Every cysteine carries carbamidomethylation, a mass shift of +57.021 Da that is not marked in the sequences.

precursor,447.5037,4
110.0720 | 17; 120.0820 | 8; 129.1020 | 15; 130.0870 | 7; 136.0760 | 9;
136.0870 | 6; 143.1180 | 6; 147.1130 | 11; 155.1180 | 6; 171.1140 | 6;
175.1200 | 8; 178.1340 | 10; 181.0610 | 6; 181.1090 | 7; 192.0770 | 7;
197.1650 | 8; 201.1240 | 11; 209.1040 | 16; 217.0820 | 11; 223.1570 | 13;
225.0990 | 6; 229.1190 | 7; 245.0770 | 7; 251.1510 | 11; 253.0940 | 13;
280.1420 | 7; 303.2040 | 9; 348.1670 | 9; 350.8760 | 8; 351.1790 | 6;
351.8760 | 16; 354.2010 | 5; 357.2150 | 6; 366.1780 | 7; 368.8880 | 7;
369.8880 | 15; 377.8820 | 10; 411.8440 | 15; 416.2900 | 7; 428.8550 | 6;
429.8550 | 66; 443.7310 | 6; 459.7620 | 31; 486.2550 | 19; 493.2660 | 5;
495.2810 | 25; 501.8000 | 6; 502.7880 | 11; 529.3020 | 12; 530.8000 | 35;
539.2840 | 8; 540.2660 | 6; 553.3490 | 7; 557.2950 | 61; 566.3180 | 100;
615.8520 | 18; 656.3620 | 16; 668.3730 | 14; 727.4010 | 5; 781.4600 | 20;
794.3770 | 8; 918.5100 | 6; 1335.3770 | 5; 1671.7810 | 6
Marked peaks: 147.1130 is y1; 303.2040 is y3; 416.2900 is y4; 553.3490 is y5; 668.3730 is y6; 781.4600 is y7; 918.5100 is y8; 459.7620 is y8++; 495.2810 is y9++; 530.8000 is y10++; 354.2010 is y10+++; 566.3180 is y11++; 377.8820 is y11+++; 615.8520 is y12++; 357.2150 is b3; 486.2550 is b4; 557.2950 is b5; 656.3620 is b6; 727.4010 is b7; 129.1020 is y1-H2O; 130.0870 is y1-NH3; 539.2840 is b5-H2O; 540.2660 is b5-NH3; 529.3020 is a5; 143.1180 is internal-AV-CO; 171.1140 is internal-AV; 181.1090 is internal-AH-CO; 201.1240 is internal-LD-CO; 209.1040 is internal-AH; 217.0820 is internal-DE-CO; 223.1570 is internal-HL-CO; 225.0990 is internal-DH-CO; 229.1190 is internal-LD; 245.0770 is internal-DE; 251.1510 is internal-HL; 253.0940 is internal-DH; 280.1420 is internal-AAH; 351.1790 is internal-AAAH; 366.1780 is internal-HLD; 110.0720 is H immonium
Top hit: KLDEAVAAAHLDHLGVK
Probability: 0.99
Calculated mass: 1785.9737 Da; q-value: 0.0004; Protein's organism: Mytilus galloprovincialis; Measured neutral mass: 1785.986 Da; Order not shown by the fragments: K1-D3, G15-V16

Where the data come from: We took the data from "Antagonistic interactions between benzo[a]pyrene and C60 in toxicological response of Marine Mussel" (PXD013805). The sample material stems from Mytilus galloprovincialis. Marine mussels were exposed for 3 days to benzo[a]pyrene, fullerene (nC60) or mixtures of benzo[a]pyrene with 1 mg/L nC60, against a DMSO vehicle control, to study the interaction of the two contaminants. Label-free shotgun proteomics of digestive gland tissue (3 pooled mussels per replicate) was used alongside DNA damage biomarkers and chemical uptake measurements. Experimental condition: material: digestive gland. Peptides were produced with trypsin as the protease. Recorded on LTQ Orbitrap Velos.